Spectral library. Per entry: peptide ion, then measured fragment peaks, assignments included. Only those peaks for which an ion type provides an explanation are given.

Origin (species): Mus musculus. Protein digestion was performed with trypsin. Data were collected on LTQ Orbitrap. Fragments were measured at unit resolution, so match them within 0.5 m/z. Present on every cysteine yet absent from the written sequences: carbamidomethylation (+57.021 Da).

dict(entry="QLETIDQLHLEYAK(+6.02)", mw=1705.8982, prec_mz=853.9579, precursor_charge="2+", peaks={387.39: (0.03, "y_3"), 516.42: (0.03, "y_4"), 567.45: (0.02, "b_5-H2O"), 629.38: (0.02, "y_5"), 669.04: (0.03, "y_11++"), 682.52: (0.04, "b_6-H2O"), 766.41: (0.08, "y_6"), 778.18: (0.02, "b_13++"), 845.17: (1.00, "prec-H2O++"), 879.64: (0.03, "y_7"), 1007.61: (0.09, "y_8"), 1061.56: (0.02, "b_9-NH3"), 1122.78: (0.12, "y_9"), 1302.73: (0.02, "b_11-H2O"), 1303.65: (0.05, "b_11-NH3"), 1320.89: (0.02, "b_11")})
Confidence: secure